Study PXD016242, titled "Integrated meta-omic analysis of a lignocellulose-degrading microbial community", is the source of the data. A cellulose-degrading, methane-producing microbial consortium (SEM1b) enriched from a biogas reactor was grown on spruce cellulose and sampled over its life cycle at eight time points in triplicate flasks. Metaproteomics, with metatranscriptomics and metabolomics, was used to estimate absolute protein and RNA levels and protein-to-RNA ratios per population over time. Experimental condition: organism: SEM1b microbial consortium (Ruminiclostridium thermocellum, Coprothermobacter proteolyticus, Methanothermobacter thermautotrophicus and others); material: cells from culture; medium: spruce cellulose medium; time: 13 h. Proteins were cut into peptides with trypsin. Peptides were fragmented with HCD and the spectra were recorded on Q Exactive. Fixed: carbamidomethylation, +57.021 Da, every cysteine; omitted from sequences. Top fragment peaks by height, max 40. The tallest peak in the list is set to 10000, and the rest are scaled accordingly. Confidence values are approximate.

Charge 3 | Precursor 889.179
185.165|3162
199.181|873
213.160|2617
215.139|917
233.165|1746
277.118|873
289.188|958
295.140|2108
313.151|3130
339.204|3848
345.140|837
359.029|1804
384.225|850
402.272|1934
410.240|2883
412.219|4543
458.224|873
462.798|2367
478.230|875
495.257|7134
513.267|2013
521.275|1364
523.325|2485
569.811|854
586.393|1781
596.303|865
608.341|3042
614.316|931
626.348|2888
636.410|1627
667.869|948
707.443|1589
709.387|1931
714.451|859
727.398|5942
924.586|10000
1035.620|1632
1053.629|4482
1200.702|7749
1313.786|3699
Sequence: VLSQEGIPTNVTLIFQ(+0.98)PLQALLAAK
How sure: 0.90
Modified residues: deamidation on Q16
Monoisotopic mass: 2664.5102 Da
Explained intensity: 78%
Assigned peaks: a2 = 185.165 | b2 = 213.160 | int TL = 215.139 | int FQ(+0.98) = 277.118 | y3 = 289.188 | int PTN-H2O = 295.140 | int PTN = 313.151 | int PLQ = 339.204 | int SQE = 345.140 | y4 = 402.272 | b4-H2O = 410.240 | int PTNV = 412.219 | int LSQE = 458.224 | y9 2+ = 462.798 | int PTNVT = 513.267 | int PLQAL = 523.325 | y6 = 586.393 | b6-H2O = 596.303 | b6 = 614.316 | int PTNVTL = 626.348 | int PLQALL = 636.410 | b7-H2O = 709.387 | y7 = 714.451 | b7 = 727.398 | y9 = 924.586 | y10 = 1053.629 | y11 = 1200.702 | y12 = 1313.786